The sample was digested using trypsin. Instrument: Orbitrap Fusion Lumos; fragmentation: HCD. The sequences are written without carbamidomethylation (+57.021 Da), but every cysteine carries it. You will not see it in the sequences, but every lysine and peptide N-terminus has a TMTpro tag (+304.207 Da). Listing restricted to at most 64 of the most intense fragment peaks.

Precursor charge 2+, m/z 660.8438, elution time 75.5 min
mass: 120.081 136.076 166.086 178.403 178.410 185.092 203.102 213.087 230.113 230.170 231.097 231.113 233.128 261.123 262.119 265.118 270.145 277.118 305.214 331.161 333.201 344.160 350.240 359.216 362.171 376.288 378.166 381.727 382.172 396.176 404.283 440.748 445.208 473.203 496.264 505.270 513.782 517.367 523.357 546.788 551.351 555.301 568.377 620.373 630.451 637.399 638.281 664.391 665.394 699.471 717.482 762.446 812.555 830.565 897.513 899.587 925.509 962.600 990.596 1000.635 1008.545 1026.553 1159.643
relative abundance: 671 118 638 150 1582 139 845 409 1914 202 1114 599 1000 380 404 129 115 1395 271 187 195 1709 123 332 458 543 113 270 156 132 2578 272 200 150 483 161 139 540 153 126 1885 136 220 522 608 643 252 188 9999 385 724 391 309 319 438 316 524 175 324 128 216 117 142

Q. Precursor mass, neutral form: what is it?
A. From (m/z − 1.00728) × 2 we get 1319.673 Da.

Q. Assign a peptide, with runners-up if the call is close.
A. VFNPYTEF (confidence 99%)

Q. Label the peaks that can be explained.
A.
- 120.081: immonium F
- 136.076: immonium Y
- 166.086: y1
- 203.102: TE-CO internal
- 213.087: TE-H2O internal
- 231.097: TE internal
- 233.128: PY-CO internal
- 261.123: PY internal
- 262.119: FN internal
- 265.118: YT internal
- 277.118: y2-H2O
- 305.214: cleaved tag
- 344.160: PYT-H2O internal
- 362.171: PYT internal
- 376.288: a1
- 378.166: y3-H2O
- 396.176: y3
- 404.283: b1
- 523.357: a2
- 551.351: b2
- 637.399: a3
- 638.281: y5-H2O
- 665.394: b3
- 762.446: b4
- 897.513: a5
- 925.509: b5
- 1008.545: b6-H2O
- 1026.553: b6

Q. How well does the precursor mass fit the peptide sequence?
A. The error is +0.6 ppm, given a calculated m/z of 660.8434.